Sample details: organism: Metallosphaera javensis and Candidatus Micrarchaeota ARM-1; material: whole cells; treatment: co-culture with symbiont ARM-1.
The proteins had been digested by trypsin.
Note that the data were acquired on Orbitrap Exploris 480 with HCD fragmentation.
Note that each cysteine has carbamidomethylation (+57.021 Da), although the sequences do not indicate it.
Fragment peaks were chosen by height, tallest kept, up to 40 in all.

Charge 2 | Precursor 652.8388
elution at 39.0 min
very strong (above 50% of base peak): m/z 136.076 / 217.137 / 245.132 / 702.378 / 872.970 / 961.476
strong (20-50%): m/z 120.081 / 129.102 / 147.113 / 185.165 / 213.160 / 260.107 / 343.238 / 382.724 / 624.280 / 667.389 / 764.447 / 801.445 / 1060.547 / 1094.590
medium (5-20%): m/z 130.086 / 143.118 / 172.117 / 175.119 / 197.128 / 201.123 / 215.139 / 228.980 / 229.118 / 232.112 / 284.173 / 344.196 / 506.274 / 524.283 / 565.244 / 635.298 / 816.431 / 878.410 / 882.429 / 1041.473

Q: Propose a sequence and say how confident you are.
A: MLVCVGSTNPVK
Assignment confidence: 0.99

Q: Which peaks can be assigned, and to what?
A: 129.102: y1-H2O | 130.086: y1-NH3 | 147.113: y1 | 217.137: a2 | 245.132: b2 | 343.238: y3 | 344.196: b3 | 702.378: y7 | 801.445: y8 | 961.476: y9 | 1060.547: y10